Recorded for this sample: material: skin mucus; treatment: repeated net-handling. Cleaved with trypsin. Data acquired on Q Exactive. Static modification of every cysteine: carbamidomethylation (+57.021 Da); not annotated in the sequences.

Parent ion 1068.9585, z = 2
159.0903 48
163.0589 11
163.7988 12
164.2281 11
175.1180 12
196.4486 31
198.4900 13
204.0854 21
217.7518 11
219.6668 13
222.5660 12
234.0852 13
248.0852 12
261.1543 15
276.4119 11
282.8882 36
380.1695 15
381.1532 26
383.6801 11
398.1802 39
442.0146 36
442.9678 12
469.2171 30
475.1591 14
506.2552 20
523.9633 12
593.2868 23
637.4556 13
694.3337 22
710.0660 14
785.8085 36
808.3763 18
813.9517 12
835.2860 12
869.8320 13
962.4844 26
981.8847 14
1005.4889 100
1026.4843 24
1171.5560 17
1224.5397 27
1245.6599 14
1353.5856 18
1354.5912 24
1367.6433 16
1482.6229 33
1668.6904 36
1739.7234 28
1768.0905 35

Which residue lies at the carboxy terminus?
Residue: lysine (K).

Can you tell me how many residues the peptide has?
Length: 21 residues.

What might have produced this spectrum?
NPWAGEEEGSSNANTSGSTNK (very strong)

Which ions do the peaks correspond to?
159.0903 (imm W), 261.1543 (y2), 380.1695 (b3-H2O), 381.1532 (b3-NH3), 398.1802 (b3), 469.2171 (b4), 506.2552 (y5), 593.2868 (y6), 694.3337 (y7), 808.3763 (y8), 1224.5397 (y13), 1353.5856 (y14), 1354.5912 (y14 isotope), 1482.6229 (y15), 1668.6904 (y17), 1739.7234 (y18)

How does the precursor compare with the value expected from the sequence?
Expected m/z 1068.9569; deviation +1.5 ppm.

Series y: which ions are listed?
y2, y5, y6, y7, y8, y13, y14, y15, y17 and y18.

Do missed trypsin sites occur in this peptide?
None present.

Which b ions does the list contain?
b3 and b4.